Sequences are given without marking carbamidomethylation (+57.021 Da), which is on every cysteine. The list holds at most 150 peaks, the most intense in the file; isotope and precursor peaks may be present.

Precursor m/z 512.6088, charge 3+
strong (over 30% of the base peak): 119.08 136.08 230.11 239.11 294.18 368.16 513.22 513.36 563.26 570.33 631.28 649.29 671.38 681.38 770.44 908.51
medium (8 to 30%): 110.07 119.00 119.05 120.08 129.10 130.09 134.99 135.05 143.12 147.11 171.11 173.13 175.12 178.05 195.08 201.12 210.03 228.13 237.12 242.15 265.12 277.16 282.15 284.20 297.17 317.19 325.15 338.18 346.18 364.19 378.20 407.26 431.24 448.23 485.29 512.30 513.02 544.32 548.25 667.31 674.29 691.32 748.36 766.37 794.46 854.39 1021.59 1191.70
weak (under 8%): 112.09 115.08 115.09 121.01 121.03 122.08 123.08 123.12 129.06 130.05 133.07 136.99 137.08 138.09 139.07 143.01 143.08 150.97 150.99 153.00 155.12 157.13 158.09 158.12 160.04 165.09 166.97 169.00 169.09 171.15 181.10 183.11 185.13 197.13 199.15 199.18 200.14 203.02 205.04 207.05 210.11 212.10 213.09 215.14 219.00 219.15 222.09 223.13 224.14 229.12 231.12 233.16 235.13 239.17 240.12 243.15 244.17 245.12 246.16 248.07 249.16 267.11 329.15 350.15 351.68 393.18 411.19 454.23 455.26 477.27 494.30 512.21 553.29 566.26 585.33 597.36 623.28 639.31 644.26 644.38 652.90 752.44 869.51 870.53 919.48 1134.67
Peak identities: {"368.16": "b3", "671.38": "y5", "136.08": "Y immonium", "770.44": "y6", "294.18": "y2", "649.29": "b6-H2O", "239.11": "b2", "570.33": "y4", "129.10": "y1-H2O", "667.31": "b6", "265.12": "int. TY", "407.26": "y3", "346.18": "int. VTY-H2O", "120.08": "F immonium", "147.11": "y1", "766.37": "b7", "378.20": "int. TYL", "548.25": "b5-H2O", "748.36": "b7-H2O", "237.12": "int. TY-CO", "201.12": "int. TV", "364.19": "int. VTY", "173.13": "int. TV-CO", "130.09": "y1-NH3", "277.16": "y2-NH3", "325.15": "b6-H2O++", "110.07": "H immonium", "171.15": "int. VV-CO", "869.51": "y7", "267.11": "int. HE", "350.15": "b3-H2O", "477.27": "y8-NH3++", "183.11": "int. TV-H2O", "199.15": "int. VV", "566.26": "b5", "137.08": "Y immonium iso1", "752.44": "y6-H2O", "639.31": "a6", "240.12": "b2 iso1"}
Candidate peptides: {"THEPTTVVTYLFK": "almost certain, 99%"}
Modifications: none; Elemental formula: C72H110N16O21; Matched intensity: 47%; Backbone bonds with an ion: 10 of 12; Protein: Arginine--tRNA ligase, cytoplasmic (YDR341C, Q05506); Residues: 544-556; Species: Saccharomyces cerevisiae; Precursor neutral mass: 1534.805 Da; Order taken from the database: T1-H2, P4-T5

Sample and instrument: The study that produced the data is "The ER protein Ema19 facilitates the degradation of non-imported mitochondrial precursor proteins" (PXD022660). Organisms in this study: Chlamydomonas reinhardtii and Saccharomyces cerevisiae. The study asks how the ER membrane protein Ema19 affects the fate of mitochondrial precursor proteins that fail to be imported in yeast. Recorded for this sample: material: cell lysate; medium: full medium with 2% glucose; extract: GFP-Trap co-immunoprecipitation, on-bead tryptic digest. The protease here was trypsin. Which instrument? Q Exactive HF. Note that fragments of known charge are reported as if singly charged.